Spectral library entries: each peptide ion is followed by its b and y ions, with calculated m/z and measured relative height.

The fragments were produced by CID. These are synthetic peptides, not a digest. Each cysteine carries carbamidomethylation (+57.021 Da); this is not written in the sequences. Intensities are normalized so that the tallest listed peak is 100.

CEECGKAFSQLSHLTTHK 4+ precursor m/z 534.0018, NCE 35
246.142	3	y6+++
275.152	1	y7+++
284.172	4	y2
290.081	21	b2
300.179	3	y5++
355.533	3	y9+++
368.709	7	y6++
382.639	10	b6++
385.219	8	y3
412.225	15	y7++
418.157	12	b7++
419.123	17	b3
433.567	9	y11+++
457.246	7	y12+++
486.267	30	y4
491.691	13	b8++
512.219	54	b13+++
535.208	1	b9++
549.913	18	b14+++
572.295	46	y15+++
576.312	46	y10++
579.154	10	b4
583.596	7	b15+++
599.237	27	b10++
599.351	27	y5
615.309	100	y16+++
617.278	1	b16+++
636.175	8	b5
649.846	39	y11++
655.779	12	b11++
658.323	20	y17+++
662.965	38	b17+++
685.365	46	y12++
699.295	6	b12++
736.410	22	y6
749.412	4	y13++
767.824	16	b13++
777.923	3	y14++
823.442	13	y7
824.366	16	b14++
835.307	6	b7
857.938	4	y15++
874.890	4	b15++
922.460	4	y16++
925.414	16	b16++
936.526	3	y8
982.376	3	b8
1069.408	2	b9
1197.466	1	b10
1397.582	1	b12

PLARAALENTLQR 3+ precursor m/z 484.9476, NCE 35
152.092	1	y2++
175.119	5	y1
208.634	1	y3++
211.144	11	b2
219.645	1	b4++
255.163	2	b5++
259.158	3	y4++
282.181	2	b3
290.682	15	b6++
303.178	25	y2
380.701	2	y6++
411.745	36	b8++
416.262	42	y3
437.243	3	y7++
438.282	6	b4
508.280	1	y9++
509.319	2	b5
517.309	29	y4
519.291	16	b10++
575.833	2	b11++
580.357	24	b6
586.331	4	y10++
621.849	100	y11++
631.352	61	y5
639.862	4	b12++
678.391	37	y12++
693.441	28	b7
760.395	18	y6
822.483	19	b8
873.479	3	y7
936.526	6	b9
944.516	1	y8
1015.553	1	y9
1037.574	2	b10
1150.658	1	b11

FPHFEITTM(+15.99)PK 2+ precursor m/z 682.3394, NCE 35
244.166	1	y2
245.128	1	b2
297.152	1	y5++
329.653	1	b5++
353.694	1	y6++
382.187	1	b3
386.195	1	b6++
391.201	1	y3
418.215	1	y7++
436.719	1	b7++
487.243	1	b8++
491.749	1	y8++
492.249	1	y4
529.256	5	b4
560.279	100	y9++
560.760	100	b9++
593.296	1	y5
608.805	3	y10++
609.287	3	b10++
658.298	1	b5
706.380	2	y6
771.382	1	b6
835.423	6	y7
872.430	1	b7
973.478	1	b8
982.491	5	y8
1119.550	1	y9
1120.513	2	b9
1216.603	1	y10
1217.566	1	b10